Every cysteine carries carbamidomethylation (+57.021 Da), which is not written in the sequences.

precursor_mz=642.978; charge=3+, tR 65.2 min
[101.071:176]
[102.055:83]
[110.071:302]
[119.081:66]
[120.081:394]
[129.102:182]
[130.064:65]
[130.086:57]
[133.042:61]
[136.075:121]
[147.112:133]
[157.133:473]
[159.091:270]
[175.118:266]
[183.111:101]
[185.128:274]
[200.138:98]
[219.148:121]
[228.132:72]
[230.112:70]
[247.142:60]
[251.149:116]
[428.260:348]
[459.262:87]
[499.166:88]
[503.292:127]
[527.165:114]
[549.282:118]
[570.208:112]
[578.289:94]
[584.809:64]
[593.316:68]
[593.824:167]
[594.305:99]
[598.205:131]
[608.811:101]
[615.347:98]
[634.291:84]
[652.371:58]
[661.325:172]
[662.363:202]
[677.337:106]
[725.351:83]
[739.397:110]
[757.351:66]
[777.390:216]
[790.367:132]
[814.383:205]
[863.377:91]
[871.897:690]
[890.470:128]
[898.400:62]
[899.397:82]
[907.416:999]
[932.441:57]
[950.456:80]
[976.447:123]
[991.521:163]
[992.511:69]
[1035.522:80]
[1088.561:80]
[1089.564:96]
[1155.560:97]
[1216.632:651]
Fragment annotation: 101.071 (imm. Q) | 110.071 (imm. H) | 133.042 (imm. C(cam)) | 157.133 (a2) | 175.118 (y1) | 185.128 (b2) | 230.112 (int. QT) | 527.165 (int. DNCH) | 549.282 (y4) | 662.363 (y5) | 777.390 (y6) | 814.383 (y13++) | 863.377 (y14-NH3++) | 871.897 (y14++) | 890.470 (y7) | 907.416 (y15++) | 991.521 (y8) | 1216.632 (y10)
Putative peptide: IADNCHPQTIDICITR (high)
Explained intensity: 50%
Cleavages seen: 10 of 15
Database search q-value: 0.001
Protein match: Glycine cleavage system P protein (AXG93_1062s1130, A0A176W5Y8)
Protein's organism: Marchantia polymorpha
Cleavage: one end was not made by the enzyme
Residues whose order the peaks leave open: N4-H6, P7-Q8, C13-T15

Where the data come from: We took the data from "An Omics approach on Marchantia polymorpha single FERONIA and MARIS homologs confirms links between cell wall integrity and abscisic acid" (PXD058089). Species sampled: Marchantia polymorpha. Recorded for this sample: run type: fraction series; material: thallus with rhizoids; pooled conditions: Tak-1, Tak-2, Mpfer-1, Mpmri-1; extract: strong cation exchange fractionation; fraction: SCX fraction 8. Digestion was done with trypsin. The mass spectrometer used was Q Exactive Plus, with HCD as the fragmentation method.